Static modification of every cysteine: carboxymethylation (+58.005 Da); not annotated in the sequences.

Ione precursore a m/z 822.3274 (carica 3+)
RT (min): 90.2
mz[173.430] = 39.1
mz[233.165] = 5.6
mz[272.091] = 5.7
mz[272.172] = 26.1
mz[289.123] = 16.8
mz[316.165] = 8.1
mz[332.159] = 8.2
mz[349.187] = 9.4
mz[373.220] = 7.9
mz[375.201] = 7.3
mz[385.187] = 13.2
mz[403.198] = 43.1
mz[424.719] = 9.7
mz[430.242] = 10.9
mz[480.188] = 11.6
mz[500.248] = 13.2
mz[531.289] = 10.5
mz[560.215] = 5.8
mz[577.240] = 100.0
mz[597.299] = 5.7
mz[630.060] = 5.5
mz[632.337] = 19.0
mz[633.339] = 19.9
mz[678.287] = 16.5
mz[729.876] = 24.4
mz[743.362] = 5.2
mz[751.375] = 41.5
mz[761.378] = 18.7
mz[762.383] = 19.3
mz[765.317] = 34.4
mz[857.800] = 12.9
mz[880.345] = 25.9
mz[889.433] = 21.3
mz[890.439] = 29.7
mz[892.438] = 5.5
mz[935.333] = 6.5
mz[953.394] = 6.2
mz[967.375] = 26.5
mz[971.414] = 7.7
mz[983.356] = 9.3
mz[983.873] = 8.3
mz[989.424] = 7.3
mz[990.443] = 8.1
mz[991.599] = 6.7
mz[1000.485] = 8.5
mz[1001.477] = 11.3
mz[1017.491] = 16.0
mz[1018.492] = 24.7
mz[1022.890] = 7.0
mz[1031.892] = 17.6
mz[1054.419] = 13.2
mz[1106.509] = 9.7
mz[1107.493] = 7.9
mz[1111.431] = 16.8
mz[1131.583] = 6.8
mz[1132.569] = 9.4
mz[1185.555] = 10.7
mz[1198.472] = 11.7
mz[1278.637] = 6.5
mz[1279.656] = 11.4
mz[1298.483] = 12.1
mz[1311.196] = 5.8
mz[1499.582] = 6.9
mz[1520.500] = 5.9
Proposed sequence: APFSPPPGPPCCSGSSDSTPGCSR - 0.99
Modified residues: only the fixed ones | Formula: C100H149N27O40S3 | Share of listed intensity explained: 51% | Backbone bonds with an ion: 16 of 23 | Observed mass: 2463.960 Da
Peaks accounted for: y4 = 480.188, y5 = 577.240, y5++ = 289.123, y6 = 678.287, y7 = 765.317, y8 = 880.345, y9 = 967.375, y10 = 1054.419, y11 = 1111.431, y12 = 1198.472, y14 = 1520.500, y16++ = 857.800, y19++ = 983.356, y20++ = 1031.892, b3 = 316.165, b4 = 403.198, b5 = 500.248, b6 = 597.299, b8 = 751.375, b11 = 1106.509, y5-NH3 = 560.215, y20-H2O++ = 1022.890, b4-H2O = 385.187, a4 = 375.201, internal-PFS = 332.159, internal-PPPG = 349.187

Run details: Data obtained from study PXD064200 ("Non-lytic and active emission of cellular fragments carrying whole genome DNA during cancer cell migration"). Sample: Mus musculus. The study characterises large non-lytic cellular fragments, termed motile vesicles (MoVes), released by migrating cancer cells, and asks whether they carry genomic DNA and distinct proteins. Vesicle proteins isolated from the conditioned medium of mouse 4T1 breast cancer cells were profiled by LC-MS/MS. Only one run is deposited here, so no comparisons are supported. Protein cleavage by trypsin. Analysis was carried out on Orbitrap Fusion.